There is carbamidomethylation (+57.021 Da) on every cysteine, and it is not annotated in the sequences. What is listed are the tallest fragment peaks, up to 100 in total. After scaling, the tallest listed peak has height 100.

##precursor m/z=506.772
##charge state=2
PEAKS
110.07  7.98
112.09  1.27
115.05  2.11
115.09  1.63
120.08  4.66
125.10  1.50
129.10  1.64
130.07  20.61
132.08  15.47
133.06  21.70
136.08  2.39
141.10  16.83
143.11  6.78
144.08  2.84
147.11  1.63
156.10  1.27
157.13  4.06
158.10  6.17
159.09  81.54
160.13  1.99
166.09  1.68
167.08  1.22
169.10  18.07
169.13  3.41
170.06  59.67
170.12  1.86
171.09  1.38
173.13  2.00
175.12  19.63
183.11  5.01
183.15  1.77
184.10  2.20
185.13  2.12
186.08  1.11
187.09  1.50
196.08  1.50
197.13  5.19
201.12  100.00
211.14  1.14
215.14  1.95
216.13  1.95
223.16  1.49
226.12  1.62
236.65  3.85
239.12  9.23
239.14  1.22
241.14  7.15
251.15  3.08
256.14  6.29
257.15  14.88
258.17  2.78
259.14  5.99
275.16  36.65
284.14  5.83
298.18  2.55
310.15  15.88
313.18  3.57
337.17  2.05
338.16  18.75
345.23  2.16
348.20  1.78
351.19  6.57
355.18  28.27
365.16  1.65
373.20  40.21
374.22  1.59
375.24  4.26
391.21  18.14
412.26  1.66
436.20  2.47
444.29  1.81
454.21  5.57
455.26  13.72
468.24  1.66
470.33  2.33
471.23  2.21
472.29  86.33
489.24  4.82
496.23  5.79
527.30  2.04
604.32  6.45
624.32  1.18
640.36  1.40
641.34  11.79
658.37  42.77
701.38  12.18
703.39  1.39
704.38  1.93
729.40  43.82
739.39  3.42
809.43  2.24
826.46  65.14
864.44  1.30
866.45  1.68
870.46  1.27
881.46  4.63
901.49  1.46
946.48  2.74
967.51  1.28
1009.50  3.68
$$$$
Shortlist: {"WPAWPVTR": "99%"}
Elemental formula: C50H69N13O10 | Calculated mass: 1011.5290 Da | Share of listed intensity explained: 56% | Backbone bonds with an ion: 6 of 7 | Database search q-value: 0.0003 | Neutral mass: 1011.529 Da | Stretches of unproven order: V6-T7
Assignments: 201.12 internal-VT, 472.29 y4, 159.09 immonium W, 826.46 y7, 729.40 y6, 658.37 y5, 355.18 b3, 175.12 y1, 169.10 internal-PA, 141.10 internal-PA-CO, 455.26 y4-NH3, 641.34 y5-NH3, 256.14 a2, 259.14 y2-NH3, 284.14 b2, 197.13 internal-PV, 183.11 internal-VT-H2O, 375.24 y3, 236.65 y4(2+), 169.13 internal-PV-CO, 298.18 internal-PVT, 809.43 y7-NH3, 337.17 b3-H2O, 173.13 internal-VT-CO, 640.36 y5-H2O, 112.09 immonium R-NH3

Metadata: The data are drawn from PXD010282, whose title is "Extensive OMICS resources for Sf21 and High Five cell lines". The study covers Spodoptera frugiperda and Trichoplusia ni. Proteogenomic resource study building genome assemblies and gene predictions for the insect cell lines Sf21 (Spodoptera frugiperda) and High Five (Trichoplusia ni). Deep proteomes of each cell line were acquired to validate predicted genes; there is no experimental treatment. The sample: strain: Sf21; material: cells; extract: tryptic peptides, high pH reversed-phase prefractionated; method: MaxQuant Andromeda peak list, HCD FTMS. The protease used was trypsin. Where isotope peaks gave a fragment's charge, it was converted to its singly charged m/z.